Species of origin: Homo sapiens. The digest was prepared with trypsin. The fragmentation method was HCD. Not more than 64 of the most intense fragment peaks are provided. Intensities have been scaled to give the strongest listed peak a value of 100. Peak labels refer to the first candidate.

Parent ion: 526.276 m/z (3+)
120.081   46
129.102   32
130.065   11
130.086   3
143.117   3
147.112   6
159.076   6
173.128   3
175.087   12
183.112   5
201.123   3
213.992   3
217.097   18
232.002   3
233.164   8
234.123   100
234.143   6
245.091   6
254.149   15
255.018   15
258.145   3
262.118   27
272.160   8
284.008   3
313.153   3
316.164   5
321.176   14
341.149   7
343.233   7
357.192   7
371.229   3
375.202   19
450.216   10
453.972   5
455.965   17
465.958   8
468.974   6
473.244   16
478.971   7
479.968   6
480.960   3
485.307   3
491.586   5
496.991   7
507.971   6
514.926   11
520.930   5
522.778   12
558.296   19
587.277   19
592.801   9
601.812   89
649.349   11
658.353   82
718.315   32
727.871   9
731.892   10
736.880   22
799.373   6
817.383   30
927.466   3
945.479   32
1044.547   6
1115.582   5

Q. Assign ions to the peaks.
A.
147.11  y1+ +K
234.14  y2+ +S
321.18  y3+ +S
450.22  y4+ +E
587.28  y5+ +H
718.32  y6+ +M
817.38  y7+ +V
945.48  y8+ +K
473.24  y8++
1044.55  y9+ +V
522.78  y9++
1115.58  y10+ +A
558.30  y10++
601.81  y11++ +S
658.35  y12++ +L
731.89  y13++ +F
262.12  b2+ +NF
375.20  b3+ +L
129.10  y1-H2O+
130.09  y1-NH3+
217.10  y4-NH3++
799.37  y7-H2O+
927.47  y8-H2O+
592.80  y11-H2O++
649.35  y12-H2O++
245.09  b2-NH3+
357.19  b3-H2O+
234.12  a2+
159.08  int SA
173.13  int LS-CO
183.11  int LS-H2O
201.12  int LS
254.15  int LSA-H2O
258.15  int SAV
272.16  int LSA
371.23  int LSAV
120.08  imm F

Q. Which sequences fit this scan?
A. {"NFLSAVKVMHESSK": "very strong, 99%"}

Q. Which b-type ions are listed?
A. b2 and b3.

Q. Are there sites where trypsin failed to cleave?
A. Uncut after K7; total 1.